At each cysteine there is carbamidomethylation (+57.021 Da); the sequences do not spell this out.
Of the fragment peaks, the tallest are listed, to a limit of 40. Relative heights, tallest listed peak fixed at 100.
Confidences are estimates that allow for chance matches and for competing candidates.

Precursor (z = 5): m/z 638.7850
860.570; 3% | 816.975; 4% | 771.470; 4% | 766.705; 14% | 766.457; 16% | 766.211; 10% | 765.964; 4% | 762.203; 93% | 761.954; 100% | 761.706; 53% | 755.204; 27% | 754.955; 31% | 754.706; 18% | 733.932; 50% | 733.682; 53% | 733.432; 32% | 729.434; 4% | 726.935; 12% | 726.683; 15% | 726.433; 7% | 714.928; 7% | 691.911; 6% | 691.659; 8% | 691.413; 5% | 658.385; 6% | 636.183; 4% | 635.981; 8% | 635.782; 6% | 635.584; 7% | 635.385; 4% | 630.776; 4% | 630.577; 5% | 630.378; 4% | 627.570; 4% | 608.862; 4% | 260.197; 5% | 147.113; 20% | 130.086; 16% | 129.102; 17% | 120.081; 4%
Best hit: LFVRRGQPFTIILYFRAPVRAFLPALK
P(correct): 60%
Next best: other - 40%
Annotated peaks:
147.113 → y1
129.102 → y1-H2O
130.086 → y1-NH3
635.981 → p-NH3⁵⁺ 13C3
635.584 → p-NH3⁵⁺ 13C
714.928 → b12²⁺
635.782 → p-NH3⁵⁺ 13C2
658.385 → b11²⁺
260.197 → y2
635.385 → p-NH3⁵⁺
120.081 → Imm-F
771.470 → b13²⁺

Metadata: The sample analysed here came from Homo sapiens. Cleavage enzyme: trypsin. The peptide ions were fragmented by HCD.